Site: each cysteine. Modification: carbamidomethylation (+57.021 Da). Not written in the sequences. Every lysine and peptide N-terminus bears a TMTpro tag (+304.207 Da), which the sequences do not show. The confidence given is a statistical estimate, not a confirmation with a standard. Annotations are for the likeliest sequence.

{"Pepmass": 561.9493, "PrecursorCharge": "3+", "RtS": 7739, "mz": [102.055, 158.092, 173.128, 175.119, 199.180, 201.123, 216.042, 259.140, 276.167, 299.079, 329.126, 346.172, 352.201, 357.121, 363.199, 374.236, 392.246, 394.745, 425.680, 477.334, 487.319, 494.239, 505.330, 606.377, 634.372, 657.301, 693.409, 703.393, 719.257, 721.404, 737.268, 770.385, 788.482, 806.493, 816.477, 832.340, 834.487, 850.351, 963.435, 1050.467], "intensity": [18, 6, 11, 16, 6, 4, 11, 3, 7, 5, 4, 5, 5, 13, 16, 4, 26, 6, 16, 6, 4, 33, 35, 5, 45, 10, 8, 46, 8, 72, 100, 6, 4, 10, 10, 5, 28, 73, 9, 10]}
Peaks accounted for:
175.119	y1 +R
276.167	y2 +T
363.199	y3 +S
494.239	y4 +M
737.268	y5 +Y(+79.97)
850.351	y6 +I
425.680	y6²⁺
963.435	y7 +L
1050.467	y8 +S
392.246	b1 +S
505.330	b2 +L
634.372	b3 +E
721.404	b4 +S
834.487	b5 +L
158.092	y1-NH3
259.140	y2-NH3
346.172	y3-NH3
719.257	y5-H2O
832.340	y6-H2O
487.319	b2-H2O
703.393	b4-H2O
816.477	b5-H2O
477.334	a2
606.377	a3
693.409	a4
806.493	a5
173.128	int(SL-CO)
201.123	int(SL)
329.126	int(IY(+79.97)-CO)
357.121	int(IY(+79.97))
102.055	E immonium
216.042	Y(ph) immonium
What it could be:
1) SLESLIY(+79.97)MSTR | 0.99
Monoisotopic mass: 1682.8275 Da; Source protein: Sciellin (SCEL, O95171); Protein positions: 289-299; Protein's organism: Homo sapiens; Neutral mass: 1682.826 Da; Order taken from the database: none

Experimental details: The specimen is from Homo sapiens. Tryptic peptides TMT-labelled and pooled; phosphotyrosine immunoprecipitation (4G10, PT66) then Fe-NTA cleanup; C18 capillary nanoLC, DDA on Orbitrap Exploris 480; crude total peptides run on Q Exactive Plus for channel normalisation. Sample conditions: strain: Panc 04.03; material: pancreatic cancer cells. The digest was prepared with trypsin. The fragmentation method was HCD, and the measurements were made on Orbitrap Exploris 480.